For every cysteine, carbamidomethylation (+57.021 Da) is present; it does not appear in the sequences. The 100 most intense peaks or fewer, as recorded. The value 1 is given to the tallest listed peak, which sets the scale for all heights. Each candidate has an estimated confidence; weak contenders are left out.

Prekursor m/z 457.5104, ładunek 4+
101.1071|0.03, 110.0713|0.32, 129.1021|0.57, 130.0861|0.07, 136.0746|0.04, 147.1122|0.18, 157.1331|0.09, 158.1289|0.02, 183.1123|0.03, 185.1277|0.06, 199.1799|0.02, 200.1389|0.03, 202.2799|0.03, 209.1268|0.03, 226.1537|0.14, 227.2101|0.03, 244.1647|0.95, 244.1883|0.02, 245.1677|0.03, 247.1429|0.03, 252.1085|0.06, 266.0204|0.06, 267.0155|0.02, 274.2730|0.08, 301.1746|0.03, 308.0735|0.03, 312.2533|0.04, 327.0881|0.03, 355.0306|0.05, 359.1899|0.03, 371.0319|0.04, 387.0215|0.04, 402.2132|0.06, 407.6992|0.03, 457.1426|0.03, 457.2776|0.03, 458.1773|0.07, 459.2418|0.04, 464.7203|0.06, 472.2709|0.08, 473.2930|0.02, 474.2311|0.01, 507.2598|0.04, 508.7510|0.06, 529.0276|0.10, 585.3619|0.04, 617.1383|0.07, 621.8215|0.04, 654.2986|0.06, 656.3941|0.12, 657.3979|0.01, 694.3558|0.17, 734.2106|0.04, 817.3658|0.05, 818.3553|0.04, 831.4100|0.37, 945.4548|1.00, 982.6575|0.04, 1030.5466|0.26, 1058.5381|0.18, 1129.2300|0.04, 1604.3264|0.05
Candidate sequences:
* KYGMTLHNIIAILDPK	confident
Mods: none | Elemental formula: C84H139N21O22S | Precursor mass error: +0.0 ppm | Intensity explained: 76% | Backbone bonds with an ion: 10 of 15 | Protein match: MvaT DNA-binding domain-containing protein (PA2667, Q9I0H1) | Location: 46-61 | Protein's organism: Pseudomonas aeruginosa | Observed mass: 1826.012 Da | Order taken from the database: K1-L6
Ions assigned: 147.1122 [y_1+ +K]; 244.1647 [y_2+ +P]; 359.1899 [y_3+ +D]; 472.2709 [y_4+ +L]; 585.3619 [y_5+ +I]; 656.3941 [y_6+ +A]; 694.3558 [b_6+]; 831.4100 [b_7+ +H]; 945.4548 [b_8+ +N]; 1058.5381 [b_9+ +I]; 129.1021 [y_1-H2O+]; 130.0861 [y_1-NH3+]; 226.1537 [y_2-H2O+]; 407.6992 [b_7-NH3++]; 464.7203 [b_8-NH3++]; 101.1071 [a_1+]; 1030.5466 [a_9+]; 157.1331 [int IA-CO]; 185.1277 [int IA]; 252.1085 [int HN]; 110.0713 [imm H]; 136.0746 [imm Y]; 245.1677 [y_2+ 13C]; 657.3979 [y_6+ 13C]

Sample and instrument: The biological source of the sample is Pseudomonas aeruginosa PAO1. Experimental condition: strain: MPAO1 mvaU-His; material: purified MvaU-His protein (gel band). The digesting enzyme was trypsin. Measurements were performed with Q Exactive as the instrument.